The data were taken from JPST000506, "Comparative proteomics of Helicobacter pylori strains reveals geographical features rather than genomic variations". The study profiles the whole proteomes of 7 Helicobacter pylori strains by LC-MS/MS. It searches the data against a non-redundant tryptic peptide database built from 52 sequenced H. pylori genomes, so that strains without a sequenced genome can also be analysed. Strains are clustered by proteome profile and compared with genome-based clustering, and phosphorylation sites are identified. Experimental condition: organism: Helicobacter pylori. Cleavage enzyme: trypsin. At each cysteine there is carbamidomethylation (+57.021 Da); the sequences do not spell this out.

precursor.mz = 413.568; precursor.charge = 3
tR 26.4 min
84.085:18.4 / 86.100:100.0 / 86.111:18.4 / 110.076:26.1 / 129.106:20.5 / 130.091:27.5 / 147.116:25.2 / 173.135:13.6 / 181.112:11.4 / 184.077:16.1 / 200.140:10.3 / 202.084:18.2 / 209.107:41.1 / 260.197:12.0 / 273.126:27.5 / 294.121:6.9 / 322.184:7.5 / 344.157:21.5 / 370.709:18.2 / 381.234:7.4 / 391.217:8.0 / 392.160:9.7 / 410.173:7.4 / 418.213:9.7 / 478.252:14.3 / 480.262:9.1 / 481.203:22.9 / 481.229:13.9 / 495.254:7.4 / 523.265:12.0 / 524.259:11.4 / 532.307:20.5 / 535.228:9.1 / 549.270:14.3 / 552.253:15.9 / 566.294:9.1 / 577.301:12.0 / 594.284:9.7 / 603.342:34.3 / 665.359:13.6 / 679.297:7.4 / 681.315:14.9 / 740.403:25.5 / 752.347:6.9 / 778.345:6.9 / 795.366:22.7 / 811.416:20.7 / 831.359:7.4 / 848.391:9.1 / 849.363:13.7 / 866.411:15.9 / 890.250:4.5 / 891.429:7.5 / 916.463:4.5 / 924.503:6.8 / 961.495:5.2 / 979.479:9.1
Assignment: INSLAHASNAIK, probability 90%
Monoisotopic mass: 1237.6779 Da | Bonds covered: 4 of 11 | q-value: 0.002 | Source protein: Cell division protein FtsA (ftsA, O25629)
Matched peaks:
  260.20 y2
  532.31 y5
  603.34 y6
  740.40 y7
  370.71 y7^2+
  979.48 b10
  891.43 b9-NH3
  961.50 b10-H2O
  200.14 a2